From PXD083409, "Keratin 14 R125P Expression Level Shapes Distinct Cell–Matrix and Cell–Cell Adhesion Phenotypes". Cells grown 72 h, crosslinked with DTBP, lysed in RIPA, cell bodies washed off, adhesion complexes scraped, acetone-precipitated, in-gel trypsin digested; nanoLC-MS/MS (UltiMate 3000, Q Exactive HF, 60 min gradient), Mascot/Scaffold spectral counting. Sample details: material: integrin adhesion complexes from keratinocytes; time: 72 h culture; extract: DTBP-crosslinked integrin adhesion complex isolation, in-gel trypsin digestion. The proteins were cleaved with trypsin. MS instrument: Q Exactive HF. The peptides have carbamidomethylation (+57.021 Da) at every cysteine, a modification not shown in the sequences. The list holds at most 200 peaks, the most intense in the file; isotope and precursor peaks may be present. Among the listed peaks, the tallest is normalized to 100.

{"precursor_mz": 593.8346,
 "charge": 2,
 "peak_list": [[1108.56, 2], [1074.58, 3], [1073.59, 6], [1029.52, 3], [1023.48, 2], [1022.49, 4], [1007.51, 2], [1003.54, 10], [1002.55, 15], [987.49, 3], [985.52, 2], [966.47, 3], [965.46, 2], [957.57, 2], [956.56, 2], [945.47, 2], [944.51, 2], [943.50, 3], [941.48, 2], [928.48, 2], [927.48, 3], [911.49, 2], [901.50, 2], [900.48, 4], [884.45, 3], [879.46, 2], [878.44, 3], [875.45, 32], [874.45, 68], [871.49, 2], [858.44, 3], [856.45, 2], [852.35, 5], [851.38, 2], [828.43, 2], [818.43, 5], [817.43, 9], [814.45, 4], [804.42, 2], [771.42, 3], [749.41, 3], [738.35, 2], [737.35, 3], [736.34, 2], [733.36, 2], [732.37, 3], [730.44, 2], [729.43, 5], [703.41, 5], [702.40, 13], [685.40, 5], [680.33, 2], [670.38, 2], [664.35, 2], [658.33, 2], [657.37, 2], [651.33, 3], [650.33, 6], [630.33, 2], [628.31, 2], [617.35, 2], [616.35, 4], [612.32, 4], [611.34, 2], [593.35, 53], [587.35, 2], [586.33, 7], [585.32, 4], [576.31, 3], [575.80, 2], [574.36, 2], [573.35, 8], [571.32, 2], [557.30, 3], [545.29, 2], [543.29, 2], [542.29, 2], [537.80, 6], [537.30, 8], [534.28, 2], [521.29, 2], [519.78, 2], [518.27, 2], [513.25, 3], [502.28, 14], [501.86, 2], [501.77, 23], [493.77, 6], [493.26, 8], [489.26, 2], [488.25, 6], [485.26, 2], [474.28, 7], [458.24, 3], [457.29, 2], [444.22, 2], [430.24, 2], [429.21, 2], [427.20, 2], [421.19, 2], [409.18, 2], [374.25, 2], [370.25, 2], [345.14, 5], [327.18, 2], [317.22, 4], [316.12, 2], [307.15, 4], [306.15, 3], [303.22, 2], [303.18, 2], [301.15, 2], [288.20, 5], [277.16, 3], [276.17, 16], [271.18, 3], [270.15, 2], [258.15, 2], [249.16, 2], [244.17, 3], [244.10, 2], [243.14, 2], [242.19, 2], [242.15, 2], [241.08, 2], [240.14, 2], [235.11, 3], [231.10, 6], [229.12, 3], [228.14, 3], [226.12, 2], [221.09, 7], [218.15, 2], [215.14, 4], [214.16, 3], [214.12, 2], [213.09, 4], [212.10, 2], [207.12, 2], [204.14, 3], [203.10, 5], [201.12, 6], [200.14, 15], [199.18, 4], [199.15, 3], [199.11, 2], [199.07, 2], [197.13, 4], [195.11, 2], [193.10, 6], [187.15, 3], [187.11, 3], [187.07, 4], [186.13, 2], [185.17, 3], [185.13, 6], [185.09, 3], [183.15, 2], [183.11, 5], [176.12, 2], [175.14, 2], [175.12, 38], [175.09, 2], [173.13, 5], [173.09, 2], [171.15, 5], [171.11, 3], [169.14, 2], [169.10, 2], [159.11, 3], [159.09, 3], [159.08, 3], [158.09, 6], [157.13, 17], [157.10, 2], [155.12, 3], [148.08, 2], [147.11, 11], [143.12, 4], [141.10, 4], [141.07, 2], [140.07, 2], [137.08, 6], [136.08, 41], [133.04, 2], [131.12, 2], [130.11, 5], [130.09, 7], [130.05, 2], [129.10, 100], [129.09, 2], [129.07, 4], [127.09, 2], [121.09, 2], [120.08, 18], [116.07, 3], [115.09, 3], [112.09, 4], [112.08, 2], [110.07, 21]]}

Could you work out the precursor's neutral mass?
1185.655 Da, from (m/z − 1.00728) × 2.

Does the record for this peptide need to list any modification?
No.

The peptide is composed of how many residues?
Its length is 10 residues.

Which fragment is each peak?
| m/z | ion |
|---|---|
| 112.09 | imm. R-NH3 |
| 157.13 | a_2 |
| 158.09 | y_1-NH3 |
| 159.09 | imm. W |
| 175.12 | y_1 |
| 176.12 | y_1 iso1 |
| 185.13 | b_2 |
| 243.14 | b_5++ |
| 271.18 | y_2-NH3 |
| 288.20 | y_2 |
| 301.15 | int(KGD) |
| 370.25 | b_4 |
| 429.21 | y_7-NH3++ |
| 474.28 | y_3 |
| 493.26 | y_8-NH3++ |
| 493.77 | y_8-NH3++ iso1 |
| 501.77 | y_8++ |
| 502.28 | y_8++ iso1 |
| 537.30 | y_9++ |
| 537.80 | y_9++ iso1 |
| 573.35 | y_4 |
| 574.36 | y_4 iso1 |
| 585.32 | p-NH3++ |
| 702.40 | y_5 |
| 703.41 | y_5 iso1 |
| 817.43 | y_6 |
| 818.43 | y_6 iso1 |
| 856.45 | y_7-H2O |
| 874.45 | y_7 |
| 875.45 | y_7 iso1 |
| 985.52 | y_8-NH3 |
| 1002.55 | y_8 |
| 1003.54 | y_8 iso1 |
| 1073.59 | y_9 |

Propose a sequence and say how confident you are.
LAKGDEVWLR
Confidence: high, 99%
Close rivals: n/a

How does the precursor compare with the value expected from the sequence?
The theoretical value, m/z 593.8326, yields a relative error of +3.4 ppm.

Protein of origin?
Complement C1q tumor necrosis factor-related protein 3 (C1QTNF3, Q9BXJ4), residues 212 to 221.